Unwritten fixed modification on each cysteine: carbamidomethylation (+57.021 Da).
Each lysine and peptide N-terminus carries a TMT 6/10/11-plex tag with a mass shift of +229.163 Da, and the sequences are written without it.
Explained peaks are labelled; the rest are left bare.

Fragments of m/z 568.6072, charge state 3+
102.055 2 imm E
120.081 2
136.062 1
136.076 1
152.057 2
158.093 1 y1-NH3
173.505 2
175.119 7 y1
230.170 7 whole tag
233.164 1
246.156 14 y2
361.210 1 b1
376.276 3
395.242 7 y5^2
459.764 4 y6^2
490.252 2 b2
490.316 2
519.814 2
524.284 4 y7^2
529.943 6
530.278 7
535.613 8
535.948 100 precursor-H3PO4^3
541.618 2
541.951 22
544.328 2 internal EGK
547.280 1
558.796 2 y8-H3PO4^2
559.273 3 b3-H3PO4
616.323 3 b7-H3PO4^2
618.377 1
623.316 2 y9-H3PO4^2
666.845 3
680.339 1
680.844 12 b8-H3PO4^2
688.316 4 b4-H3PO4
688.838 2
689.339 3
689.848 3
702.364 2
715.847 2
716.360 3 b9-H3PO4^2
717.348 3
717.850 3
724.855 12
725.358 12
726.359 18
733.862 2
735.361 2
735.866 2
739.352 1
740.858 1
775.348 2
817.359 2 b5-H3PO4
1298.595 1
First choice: MES(ph)EEGKEAR [high]
Modifications: phosphorylation on S3
Calculated mass: 1702.8003 Da
Cleavages seen: 7 of 9
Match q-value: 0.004
Protein match: Protein PML (PML, P29590)
Protein's organism: Homo sapiens
Measured neutral mass: 1702.800 Da

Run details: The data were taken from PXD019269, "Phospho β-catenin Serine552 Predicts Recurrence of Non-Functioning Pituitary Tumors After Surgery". Species: Homo sapiens. The sample: material: pituitary tumour tissue; clinical group: non-functioning pituitary tumour; extract: TiO2 phosphopeptide enrichment; tmt channels: non-invasive/non-recurrent (126), invasive (127, 129), recurrent (130); fraction: bRPLC fraction 6. Peptides were generated by digestion with trypsin. MS instrument: LTQ Orbitrap | fragmentation: HCD.